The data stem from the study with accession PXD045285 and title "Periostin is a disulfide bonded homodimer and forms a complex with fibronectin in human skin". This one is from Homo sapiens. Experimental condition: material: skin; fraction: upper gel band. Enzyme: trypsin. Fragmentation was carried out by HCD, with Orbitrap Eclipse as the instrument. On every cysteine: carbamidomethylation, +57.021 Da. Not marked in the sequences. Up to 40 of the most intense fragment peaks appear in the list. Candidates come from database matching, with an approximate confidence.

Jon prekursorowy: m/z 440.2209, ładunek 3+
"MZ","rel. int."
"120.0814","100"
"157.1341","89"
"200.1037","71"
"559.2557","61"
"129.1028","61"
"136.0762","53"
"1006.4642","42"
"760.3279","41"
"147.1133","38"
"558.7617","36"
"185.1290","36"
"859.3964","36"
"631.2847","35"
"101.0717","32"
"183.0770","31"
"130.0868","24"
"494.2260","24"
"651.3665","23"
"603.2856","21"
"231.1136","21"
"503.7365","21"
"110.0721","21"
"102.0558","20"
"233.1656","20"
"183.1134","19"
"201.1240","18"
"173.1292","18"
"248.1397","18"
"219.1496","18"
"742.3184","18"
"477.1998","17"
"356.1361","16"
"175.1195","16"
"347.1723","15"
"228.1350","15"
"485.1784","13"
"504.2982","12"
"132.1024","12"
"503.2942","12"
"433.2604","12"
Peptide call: LAQFVEHW[+31.9898]EK
Certainty: high, 90%
Mods: dioxidation on W8 | Chemical formula: C61H87N15O18 | Theoretical neutral mass: 1317.6354 Da | Error: +4.2 ppm | Matched intensity: 74% | Cleavages seen: 8 of 9 | Protein match: Spectrin alpha chain, erythrocytic 1 (SPTA1, P02549) | Residues: 1794-1803 | Taxon: Homo sapiens | Measured neutral mass: 1317.641 Da | Residues the ladder does not order: W8-E9
Interpreted peaks:
| m/z | ion |
|---|---|
| 101.0717 | immonium Q |
| 102.0558 | immonium E |
| 110.0721 | immonium H |
| 120.0814 | immonium F |
| 129.1028 | y1-H2O |
| 130.0868 | y1-NH3 |
| 147.1133 | y1 |
| 157.1341 | a2 |
| 185.1290 | b2 |
| 200.1037 | internal AQ |
| 347.1723 | internal AQF |
| 356.1361 | internal HW[+31.9898] |
| 477.1998 | y3-NH3 |
| 485.1784 | internal EHW[+31.9898] |
| 494.2260 | y3 |
| 503.7365 | y7++ |
| 558.7617 | y8-H2O++ |
| 559.2557 | y8-NH3++ |
| 603.2856 | y9++ |
| 631.2847 | y4 |
| 742.3184 | y5-H2O |
| 760.3279 | y5 |
| 859.3964 | y6 |
| 1006.4642 | y7 |